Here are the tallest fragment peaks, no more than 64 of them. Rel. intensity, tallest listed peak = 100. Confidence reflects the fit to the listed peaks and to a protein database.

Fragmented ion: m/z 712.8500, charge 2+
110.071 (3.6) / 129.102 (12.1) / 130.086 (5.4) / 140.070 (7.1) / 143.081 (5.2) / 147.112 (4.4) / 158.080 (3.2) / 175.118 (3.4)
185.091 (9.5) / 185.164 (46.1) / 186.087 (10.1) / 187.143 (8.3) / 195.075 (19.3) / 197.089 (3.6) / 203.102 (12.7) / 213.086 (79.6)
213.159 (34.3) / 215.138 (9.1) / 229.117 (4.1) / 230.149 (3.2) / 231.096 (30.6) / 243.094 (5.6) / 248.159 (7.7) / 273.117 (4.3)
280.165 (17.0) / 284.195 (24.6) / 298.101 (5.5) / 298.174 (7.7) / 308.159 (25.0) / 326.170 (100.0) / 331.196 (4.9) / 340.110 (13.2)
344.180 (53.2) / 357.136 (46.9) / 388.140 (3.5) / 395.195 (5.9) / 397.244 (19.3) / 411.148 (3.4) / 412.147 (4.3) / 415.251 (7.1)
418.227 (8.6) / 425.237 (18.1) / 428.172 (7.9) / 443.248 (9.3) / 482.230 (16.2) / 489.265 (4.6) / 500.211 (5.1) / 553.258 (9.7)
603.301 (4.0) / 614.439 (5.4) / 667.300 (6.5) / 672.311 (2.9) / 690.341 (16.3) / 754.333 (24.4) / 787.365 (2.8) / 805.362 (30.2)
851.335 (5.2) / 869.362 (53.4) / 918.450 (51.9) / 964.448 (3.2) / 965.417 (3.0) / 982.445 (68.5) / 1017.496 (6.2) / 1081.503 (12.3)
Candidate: ETLVLDSNASM[Oxidation]TK (99%)
Chemical formula: C58H101N15O24S
Error: -0.7 ppm
Explained intensity: 74%
Bonds covered: 11 of 12
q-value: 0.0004
Neutral mass: 1423.685 Da
Residues whose order the peaks leave open: E1-T2
Matched peaks: 129.102 (y1-H2O) | 130.086 (y1-NH3) | 147.112 (y1) | 185.164 (int. LV-CO) | 186.087 (int. NA) | 187.143 (int. TL-CO) | 203.102 (a2) | 213.086 (b2-H2O) | 213.159 (int. LV) | 215.138 (int. TL) | 229.117 (int. LD) | 230.149 (y2-H2O) | 231.096 (b2) | 248.159 (y2) | 273.117 (int. SNA) | 326.170 (b3-H2O) | 331.196 (y3-CH4SO) | 344.180 (b3) | 395.195 (y3) | 415.251 (a4) | 418.227 (y4-CH4SO) | 425.237 (b4-H2O) | 443.248 (b4) | 482.230 (y4) | 489.265 (y5-CH4SO) | 553.258 (y5) | 667.300 (y6) | 690.341 (y7-CH4SO) | 754.333 (y7) | 805.362 (y8-CH4SO) | 869.362 (y8) | 918.450 (y9-CH4SO) | 964.448 (y9-H2O) | 965.417 (y9-NH3) | 982.445 (y9) | 1081.503 (y10)

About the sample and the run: For digestion, trypsin was used. Acquired on Q Exactive. Note that fragments of known charge are reported as if singly charged.